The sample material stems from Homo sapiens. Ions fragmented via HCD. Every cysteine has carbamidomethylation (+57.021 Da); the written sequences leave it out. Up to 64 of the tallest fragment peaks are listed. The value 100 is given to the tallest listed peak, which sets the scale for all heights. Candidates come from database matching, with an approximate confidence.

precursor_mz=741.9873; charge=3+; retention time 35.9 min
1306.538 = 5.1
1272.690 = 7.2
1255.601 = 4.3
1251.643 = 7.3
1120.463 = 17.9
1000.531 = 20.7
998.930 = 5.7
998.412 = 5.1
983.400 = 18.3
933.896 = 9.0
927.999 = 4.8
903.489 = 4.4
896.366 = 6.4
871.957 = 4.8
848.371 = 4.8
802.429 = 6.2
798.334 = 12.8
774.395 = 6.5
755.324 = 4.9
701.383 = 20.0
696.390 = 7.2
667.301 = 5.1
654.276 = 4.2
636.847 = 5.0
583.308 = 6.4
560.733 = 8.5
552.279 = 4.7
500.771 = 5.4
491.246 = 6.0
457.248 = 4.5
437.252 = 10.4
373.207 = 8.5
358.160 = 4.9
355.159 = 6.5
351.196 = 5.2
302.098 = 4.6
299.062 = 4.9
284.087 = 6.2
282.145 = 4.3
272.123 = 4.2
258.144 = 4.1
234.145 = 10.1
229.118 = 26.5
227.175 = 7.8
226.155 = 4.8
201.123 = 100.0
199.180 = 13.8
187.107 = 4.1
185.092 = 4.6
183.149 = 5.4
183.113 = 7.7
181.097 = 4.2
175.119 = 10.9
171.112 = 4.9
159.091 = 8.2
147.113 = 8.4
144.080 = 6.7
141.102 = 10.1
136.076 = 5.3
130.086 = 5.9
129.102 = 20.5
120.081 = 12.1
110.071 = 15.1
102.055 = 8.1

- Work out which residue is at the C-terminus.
  Arginine, written R.

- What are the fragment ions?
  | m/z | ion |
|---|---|
| 102.06 | imm E |
| 110.07 | imm H |
| 136.08 | imm Y |
| 159.09 | imm W |
| 175.12 | y1+ |
| 187.11 | VS internal |
| 201.12 | a2+ |
| 229.12 | b2+ |
| 272.12 | GDV internal |
| 284.09 | EGD-H2O internal |
| 302.10 | EGD internal |
| 358.16 | b3+ |
| 437.25 | y3+ |
| 552.28 | y4+ |
| 560.73 | y9++ |
| 667.30 | y5+ |
| 798.33 | y13++ |
| 896.37 | y7+ |
| 933.90 | y16++ |
| 983.40 | y8+ |
| 998.41 | y17++ |
| 1120.46 | y9+ |
| 1306.54 | y10+ |

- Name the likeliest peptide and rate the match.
  DLEGDVSTTWHSNDDDVYR
Conf.: 0.99
Next best: -

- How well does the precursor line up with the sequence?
  The m/z should be 741.9857 in theory, so the error is +2.2 ppm.

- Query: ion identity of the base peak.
  The peak at m/z 201.123 is assigned to a2+, which represents the first 2 residues (DL), charge 1+, minus CO.

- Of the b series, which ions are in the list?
  b2 and b3.